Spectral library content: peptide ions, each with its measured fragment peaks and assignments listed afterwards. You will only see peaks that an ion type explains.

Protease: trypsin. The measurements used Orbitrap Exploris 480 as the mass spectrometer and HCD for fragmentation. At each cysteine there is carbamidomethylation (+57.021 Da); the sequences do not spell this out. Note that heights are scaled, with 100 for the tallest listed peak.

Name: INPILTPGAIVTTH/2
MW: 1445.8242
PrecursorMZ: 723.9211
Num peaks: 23
110.071 34 imm(H)
156.077 29 y1
200.139 9 a2
211.108 11 b2-NH3
226.119 9 int PGA
228.135 53 b2
257.125 11 y2
324.228 29 int PIL
325.187 27 b3
339.203 15 int PGAI
358.173 22 y3
410.275 13 a4
421.246 8 b4-NH3
425.276 17 int PILT
438.271 27 b4
457.241 17 y4
539.320 14 int PGAIVT
601.349 8 y12-H2O 2+
698.384 10 y7
795.436 100 y8
896.484 40 y9
1009.569 37 y10
1219.707 12 y12
Confidence: high, 99%